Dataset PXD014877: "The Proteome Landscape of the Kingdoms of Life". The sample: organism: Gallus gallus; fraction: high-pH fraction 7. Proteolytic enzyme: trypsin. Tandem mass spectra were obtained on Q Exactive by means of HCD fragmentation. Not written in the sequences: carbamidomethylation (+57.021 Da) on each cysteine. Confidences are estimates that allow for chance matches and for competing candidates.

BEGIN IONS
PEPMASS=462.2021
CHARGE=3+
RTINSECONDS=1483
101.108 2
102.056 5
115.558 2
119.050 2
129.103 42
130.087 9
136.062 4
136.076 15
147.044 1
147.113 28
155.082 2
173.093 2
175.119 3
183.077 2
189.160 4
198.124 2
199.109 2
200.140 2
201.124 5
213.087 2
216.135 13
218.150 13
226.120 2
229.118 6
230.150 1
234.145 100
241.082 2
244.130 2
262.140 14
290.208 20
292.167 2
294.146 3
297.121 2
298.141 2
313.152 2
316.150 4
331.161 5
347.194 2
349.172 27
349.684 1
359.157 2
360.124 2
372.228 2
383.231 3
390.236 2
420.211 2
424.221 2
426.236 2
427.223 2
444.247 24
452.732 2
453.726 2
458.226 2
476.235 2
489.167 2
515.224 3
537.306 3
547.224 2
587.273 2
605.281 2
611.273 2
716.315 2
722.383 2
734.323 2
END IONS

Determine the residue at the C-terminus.
Lysine, symbol K.

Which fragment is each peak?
{"101.11": "immonium K", "102.06": "immonium E", "129.10": "y1-H2O", "130.09": "y1-NH3", "136.08": "immonium Y", "147.11": "y1", "200.14": "y2-H2O", "201.12": "y2-NH3", "218.15": "y2", "292.17": "b2", "347.19": "y3", "360.12": "internal-PDM[+15.9949]", "458.23": "y4-H2O", "476.24": "y4", "489.17": "internal-PDM[+15.9949]E", "515.22": "y9-CH4SO^2", "547.22": "y9^2", "587.27": "y5-H2O", "605.28": "y5", "611.27": "y10^2", "716.32": "y6-H2O", "734.32": "y6"}

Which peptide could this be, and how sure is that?
YKPDM[+15.9949]EEEEAK, secure

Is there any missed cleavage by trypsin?
None present.

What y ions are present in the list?
y1, y2, y3, y4, y5, y6, y9 and y10.